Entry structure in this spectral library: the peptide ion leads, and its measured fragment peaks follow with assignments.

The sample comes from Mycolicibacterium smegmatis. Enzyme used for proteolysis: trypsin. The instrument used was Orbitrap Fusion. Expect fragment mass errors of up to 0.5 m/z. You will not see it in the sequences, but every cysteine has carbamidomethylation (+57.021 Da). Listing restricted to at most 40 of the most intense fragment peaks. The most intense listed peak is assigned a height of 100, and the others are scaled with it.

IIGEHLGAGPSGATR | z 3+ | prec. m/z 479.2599
120.2 28
129.1 36
130.1 28
147.1 21
169.1 18
175.1 70 "y1"
186.1 21
191.1 56
199.3 77 "a2"
223.1 23
231.1 53
251.2 23
258.3 18
294.1 19
299.2 17
306.2 23
324.1 50
403.5 20
404.2 18 "y4"
409.3 17
437.3 22
444.1 23 "y10++"
491.2 19 "y5"
512.8 19
538.3 25
556.2 23
557.1 16
559.2 18
611.3 34
645.4 35 "y7"
654.4 26
662.0 16 "y14++"
682.4 23
740.4 56
773.4 100 "y9"
774.4 33 "y9 M+1"
783.3 18
811.4 22
886.5 47 "y10"
887.5 21 "y10 M+1"
Match confidence: 0.99

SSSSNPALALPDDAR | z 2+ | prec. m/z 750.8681
129.2 15
136.2 13
157.1 22 "b2-H2O"
175.1 40 "y1 or b2"
185.0 14
193.1 23
221.0 14
226.6 16
244.2 22 "b3-H2O"
246.2 87 "y2"
272.0 38
289.1 16
331.2 14 "b4-H2O"
353.2 17
361.2 26 "y3"
446.3 19 "b5-NH3"
459.5 14
519.5 15
573.2 64 "y5"
574.3 12 "y5 M+1"
639.4 21
640.3 36
686.4 34 "y6"
757.4 72 "y7"
767.4 14
768.8 14
805.5 18
870.5 54 "y8"
871.4 19 "y8 M+1"
880.6 17
881.5 28
917.5 13
918.6 29
941.6 28 "y9"
980.6 14
1038.6 100 "y10"
1039.6 43 "y10 M+1"
1081.6 17
1082.6 12
1152.6 12 "y11"
Match confidence: 0.99

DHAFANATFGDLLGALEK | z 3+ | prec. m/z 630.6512
120.2 56 "immonium F"
129.2 15 "y1-H2O"
147.1 23 "y1"
221.2 22
242.2 32
253.1 67 "b2"
258.2 27 "y2-H2O"
276.2 29 "y2"
306.2 14 "b3-H2O"
320.1 33
324.2 73 "b3"
325.2 16
383.1 15
389.3 32 "y3"
397.3 25
405.6 25
406.3 19
456.4 16
460.3 22 "y4"
471.3 45 "b4"
517.3 100 "y5"
518.3 32 "y5 M+1"
527.4 16
542.2 59 "b5"
543.2 19 "b5 M+1"
656.3 66 "b6"
657.3 27 "b6 M+1"
727.4 60 "b7"
728.3 25 "b7 M+1"
743.5 34 "y7"
810.4 45 "b8-H2O"
811.4 26
828.4 25 "b8"
858.5 19 "y8"
915.6 68 "y9"
916.5 43 "y9 M+1"
1062.6 30 "y10"
1063.7 22 "y10 M+1"
1147.5 14 "b11"
1148.5 14
Match confidence: 0.99

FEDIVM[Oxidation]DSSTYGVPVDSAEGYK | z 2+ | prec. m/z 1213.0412
129.1 29 "y1-H2O"
147.2 12 "y1"
175.1 22
185.1 11
201.1 12
258.2 9
277.2 22 "b2"
312.1 14
328.2 10
350.2 9 "y3-NH3"
362.1 10
367.1 13 "y3"
392.2 56 "b3"
393.1 12 "b3 M+1"
439.3 10
454.3 9
470.2 9
475.3 9
477.2 23 "a4"
478.3 10
496.2 12 "y4"
505.2 17 "b4"
531.3 9
567.2 10 "y5"
576.4 10 "a5"
599.4 10
612.4 9
654.2 20 "y6"
656.3 10
769.4 22 "y7"
929.1 9
947.6 13
965.5 100 "y9"
966.4 38 "y9 M+1"
1032.6 11
1064.6 10 "y10"
1121.5 22 "y11"
1122.6 17 "y11 M+1"
1180.8 14
1284.5 13 "y12"
Match confidence: 0.99

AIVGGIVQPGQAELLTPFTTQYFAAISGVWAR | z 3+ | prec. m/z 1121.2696
157.2 33 "a2 or y1-H2O"
175.2 26 "y1"
185.2 44 "b2"
246.1 37 "y2"
283.2 27
284.1 28 "b3"
325.1 26
346.2 25
347.1 30
395.3 27
398.2 50 "b5"
428.2 30
432.1 32 "y3"
433.1 24
454.2 30
469.0 26
483.2 43
497.2 27
511.3 30 "b6"
512.4 40
555.2 25
581.6 29
584.0 27
588.4 37 "y5"
597.3 33
665.3 24
675.4 100 "y6"
676.2 26
738.3 71 "b8"
774.3 35 "b16++"
788.4 37 "y7"
859.5 51 "y8"
860.6 31 "y8 M+1"
908.9 33
930.7 73 "y9"
938.4 25 "b19-H2O++ or b19-NH3++"
1011.1 32
1077.6 83 "y10"
1240.7 40 "y11"
1264.2 24 "y23++"
Match confidence: 0.99